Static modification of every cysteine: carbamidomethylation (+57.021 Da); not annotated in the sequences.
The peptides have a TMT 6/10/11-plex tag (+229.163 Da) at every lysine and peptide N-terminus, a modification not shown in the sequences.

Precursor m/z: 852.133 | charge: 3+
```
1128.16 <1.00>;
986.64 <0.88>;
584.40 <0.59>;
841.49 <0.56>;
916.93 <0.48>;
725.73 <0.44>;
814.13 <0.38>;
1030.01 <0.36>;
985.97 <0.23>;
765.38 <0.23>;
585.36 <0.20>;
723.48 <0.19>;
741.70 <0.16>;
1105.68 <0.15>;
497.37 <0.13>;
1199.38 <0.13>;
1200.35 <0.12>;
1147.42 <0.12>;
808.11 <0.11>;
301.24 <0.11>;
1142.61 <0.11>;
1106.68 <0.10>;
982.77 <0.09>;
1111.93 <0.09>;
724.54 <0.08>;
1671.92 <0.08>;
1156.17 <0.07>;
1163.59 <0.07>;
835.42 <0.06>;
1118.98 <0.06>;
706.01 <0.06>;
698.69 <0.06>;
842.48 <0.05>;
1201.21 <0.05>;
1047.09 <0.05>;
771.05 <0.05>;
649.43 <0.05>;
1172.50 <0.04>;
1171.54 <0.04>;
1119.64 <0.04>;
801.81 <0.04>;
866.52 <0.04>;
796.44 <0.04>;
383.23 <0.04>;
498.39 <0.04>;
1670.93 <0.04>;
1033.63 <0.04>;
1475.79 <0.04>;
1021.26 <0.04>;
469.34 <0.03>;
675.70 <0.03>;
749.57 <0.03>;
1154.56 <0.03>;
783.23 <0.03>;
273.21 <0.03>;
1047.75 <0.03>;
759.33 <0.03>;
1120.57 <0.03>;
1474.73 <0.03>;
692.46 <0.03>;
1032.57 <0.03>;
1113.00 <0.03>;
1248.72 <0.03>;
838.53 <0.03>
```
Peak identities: 584.40 y5, 916.93 y17^2, 725.73 y13^2, 1030.01 y19^2 or b18^2, 985.97 b17^2, 585.36 y5 13C, 723.48 b5, 1105.68 b9, 497.37 y4 or b3, 301.24 b1, 1142.61 b20^2, 1106.68 b9 13C, 724.54 b5 13C, 1119.64 y10-17, 796.44 y7, 383.23 y3-17, 469.34 a3, 783.23 y14^2, 273.21 a1, 1120.57 y10-17 13C, 1032.57 y9-17
Likeliest peptide: APVPEPGLDLSLSPRPDSPQPR (confidence 90%)
Mods: only the fixed ones
Share of listed intensity explained: 40%
Backbone bonds with an ion: 7 of 21
Taxon: Homo sapiens
Measured neutral mass: 2553.377 Da
Residues the ladder does not order: P2-E5, P6-L8, L10-R15, P16-D17, S18-Q20, P21-R22

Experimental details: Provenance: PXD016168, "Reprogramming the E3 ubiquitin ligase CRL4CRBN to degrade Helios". Organism of origin: Homo sapiens. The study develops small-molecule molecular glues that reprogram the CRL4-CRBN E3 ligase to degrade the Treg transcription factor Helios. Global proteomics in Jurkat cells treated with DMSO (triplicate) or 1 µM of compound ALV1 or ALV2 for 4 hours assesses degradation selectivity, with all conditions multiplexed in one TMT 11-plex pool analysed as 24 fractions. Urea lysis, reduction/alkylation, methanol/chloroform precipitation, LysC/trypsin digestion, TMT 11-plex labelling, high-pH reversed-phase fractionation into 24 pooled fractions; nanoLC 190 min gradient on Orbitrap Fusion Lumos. Conditions of this sample: run type: fraction series; strain: Jurkat; material: cells; health: T-cell acute lymphoblastic leukemia cell line; time: 4 hours; tmt channels: vehicle (DMSO) x3, ALV1 1 µM, ALV2 1 µM; fraction: 10. Enzyme: trypsin. Tandem mass spectra were obtained on Orbitrap Fusion Lumos by means of CID fragmentation. Fragment m/z values are accurate only to about 0.5.